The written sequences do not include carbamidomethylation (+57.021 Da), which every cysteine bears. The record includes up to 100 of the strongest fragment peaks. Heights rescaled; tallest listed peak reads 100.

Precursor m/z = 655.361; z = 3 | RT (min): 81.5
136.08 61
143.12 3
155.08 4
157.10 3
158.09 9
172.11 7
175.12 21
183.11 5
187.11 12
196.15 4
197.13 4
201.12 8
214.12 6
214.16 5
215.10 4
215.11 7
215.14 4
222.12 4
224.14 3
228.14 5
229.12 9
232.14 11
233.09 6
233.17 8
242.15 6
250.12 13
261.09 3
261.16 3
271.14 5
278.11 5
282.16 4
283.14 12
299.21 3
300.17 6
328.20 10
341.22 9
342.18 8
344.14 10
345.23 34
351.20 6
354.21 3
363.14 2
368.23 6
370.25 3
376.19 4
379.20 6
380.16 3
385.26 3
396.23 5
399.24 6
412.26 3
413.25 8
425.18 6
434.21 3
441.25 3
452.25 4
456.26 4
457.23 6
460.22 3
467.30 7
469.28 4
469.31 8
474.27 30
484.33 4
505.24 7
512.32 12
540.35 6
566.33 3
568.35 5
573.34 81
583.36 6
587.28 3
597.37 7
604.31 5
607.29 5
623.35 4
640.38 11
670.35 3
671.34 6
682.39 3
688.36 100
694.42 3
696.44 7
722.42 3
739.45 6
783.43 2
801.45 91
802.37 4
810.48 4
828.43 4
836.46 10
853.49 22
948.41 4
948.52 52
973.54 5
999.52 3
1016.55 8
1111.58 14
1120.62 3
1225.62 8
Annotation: 175.12 y1 +R, 783.43 y14++, 157.10 b2 +GV, 271.14 b3 +N, 399.24 b4 +K, 512.32 b5 +L, 1120.62 b11, 158.09 y1-NH3, 456.26 y4-NH3, 484.33 a5
Best candidate: GVNKLPPPSVMIEEINAR [0.90]
Mods: none; Calculated mass: 1963.0561 Da; Explained intensity: 7%; Backbone bonds with an ion: 6 of 17; Species: Homo sapiens; Measured neutral mass: 1963.061 Da; Order not shown by the fragments: G1-V2, P6-M11, I12-A17

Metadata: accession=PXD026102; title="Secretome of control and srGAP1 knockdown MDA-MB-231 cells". Sampled organism(s): Homo sapiens. Sample conditions: strain: MDA-MB-231; material: conditioned medium (secretome); health: breast cancer; time: 48 h conditioning. Peptides were generated by digestion with trypsin. Note that the instrument was Q Exactive HF.